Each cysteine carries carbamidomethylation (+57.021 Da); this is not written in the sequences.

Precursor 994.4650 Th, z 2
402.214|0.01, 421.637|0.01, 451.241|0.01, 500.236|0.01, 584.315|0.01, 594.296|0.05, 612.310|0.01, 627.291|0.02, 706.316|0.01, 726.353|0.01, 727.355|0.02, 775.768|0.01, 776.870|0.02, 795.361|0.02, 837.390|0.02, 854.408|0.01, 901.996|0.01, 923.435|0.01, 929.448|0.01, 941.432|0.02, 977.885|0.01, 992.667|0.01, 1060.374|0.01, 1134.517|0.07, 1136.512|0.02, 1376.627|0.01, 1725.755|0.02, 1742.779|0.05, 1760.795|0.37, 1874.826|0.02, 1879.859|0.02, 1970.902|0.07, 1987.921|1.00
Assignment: LNPTWNQPNQDTEAGFR 90%
Modified residues: none
Molecular formula: C86H126N26O29
Theoretical neutral mass: 1986.9184 Da
Precursor error: -1.5 ppm
Intensity explained: 84%
Bonds covered: 7 of 16
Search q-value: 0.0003
Order not fixed by the main ion series: P3-W5, P8-N9, D11-R17
Fragment matches: y7+ (795.361), y8+ (923.435), y10+ (1134.517), y12+ (1376.627), y15+ (1760.795), y16+ (1874.826), b5+ (612.310), b6+ (726.353), b7+ (854.408), y15-H2O+ (1742.779), b5-H2O+ (594.296), b7-NH3+ (837.390), a5+ (584.315), precursor+ (1987.921), internal PTWNQ (627.291)

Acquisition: Species of origin: Mus musculus. The sample: treatment: proximity-dependent biotinylation of Lima1 interactors; extract: anti-biotin antibody enrichment of biotinylated peptides. Proteins were cut into peptides with trypsin. Spectrometer: timsTOF Pro. Multiply charged fragments may be listed at their singly charged m/z, since the data were charge-deconvoluted.